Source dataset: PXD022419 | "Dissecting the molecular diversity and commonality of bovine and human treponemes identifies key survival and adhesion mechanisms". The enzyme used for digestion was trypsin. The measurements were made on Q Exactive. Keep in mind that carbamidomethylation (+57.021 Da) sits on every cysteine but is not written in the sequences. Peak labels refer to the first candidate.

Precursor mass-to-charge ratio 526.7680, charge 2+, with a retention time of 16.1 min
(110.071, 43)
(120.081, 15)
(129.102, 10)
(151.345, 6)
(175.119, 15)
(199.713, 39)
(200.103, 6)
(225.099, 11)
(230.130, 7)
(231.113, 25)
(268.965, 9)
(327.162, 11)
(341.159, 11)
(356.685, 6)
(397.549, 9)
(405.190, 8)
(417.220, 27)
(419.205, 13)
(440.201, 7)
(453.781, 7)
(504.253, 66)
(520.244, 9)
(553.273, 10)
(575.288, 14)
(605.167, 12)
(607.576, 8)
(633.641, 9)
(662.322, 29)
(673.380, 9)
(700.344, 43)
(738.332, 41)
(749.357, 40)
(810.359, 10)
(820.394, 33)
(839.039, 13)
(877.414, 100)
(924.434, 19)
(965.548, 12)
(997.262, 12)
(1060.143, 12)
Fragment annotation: imm(H) at 110.071, imm(F) at 120.081, y1 at 175.119, y6 2+ at 419.205, y4 at 553.273, y5 at 700.344, y7 at 924.434
Putative peptide: KSHFNTYR 99%
PTMs: none; Theoretical neutral mass: 1051.5199 Da; Share of listed intensity explained: 20%; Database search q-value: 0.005; Source protein: DUF4912 domain-containing protein (FUT82_06125, A0A0B7GQR7); Location: 201-208; Neutral mass: 1051.521 Da; Order taken from the database: N5-Y7